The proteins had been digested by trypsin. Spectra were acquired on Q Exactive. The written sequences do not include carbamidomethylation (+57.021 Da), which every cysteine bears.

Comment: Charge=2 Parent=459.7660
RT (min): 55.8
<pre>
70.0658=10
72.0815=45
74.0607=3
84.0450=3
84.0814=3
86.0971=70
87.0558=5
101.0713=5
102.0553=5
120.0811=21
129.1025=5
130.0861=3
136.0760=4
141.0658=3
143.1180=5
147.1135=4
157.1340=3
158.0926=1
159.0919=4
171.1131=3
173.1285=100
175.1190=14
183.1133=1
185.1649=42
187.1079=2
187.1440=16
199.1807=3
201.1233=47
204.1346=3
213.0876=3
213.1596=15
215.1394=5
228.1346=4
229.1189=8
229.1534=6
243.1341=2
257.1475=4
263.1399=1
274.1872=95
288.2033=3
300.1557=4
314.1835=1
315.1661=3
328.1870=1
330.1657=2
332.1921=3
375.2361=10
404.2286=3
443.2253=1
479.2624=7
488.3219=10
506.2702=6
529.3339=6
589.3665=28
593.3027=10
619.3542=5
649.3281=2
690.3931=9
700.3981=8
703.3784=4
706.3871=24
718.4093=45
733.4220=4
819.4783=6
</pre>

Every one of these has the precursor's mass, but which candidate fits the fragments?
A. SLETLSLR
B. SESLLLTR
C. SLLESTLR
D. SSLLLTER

A, i.e. SLETLSLR.

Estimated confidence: 99%
Identified fragments: 74.0607: immonium T | 84.0450: immonium E-H2O | 86.0971: immonium L/I | 102.0553: immonium E | 158.0926: y1-NH3 | 173.1285: a2 | 175.1190: y1 | 183.1133: b2-H2O | 187.1440: TL-CO internal | 201.1233: b2 | 215.1394: TL internal | 243.1341: LE internal | 288.2033: y2 | 330.1657: b3 | 375.2361: y3 | 488.3219: y4 | 589.3665: y5 | 700.3981: y6-H2O | 718.4093: y6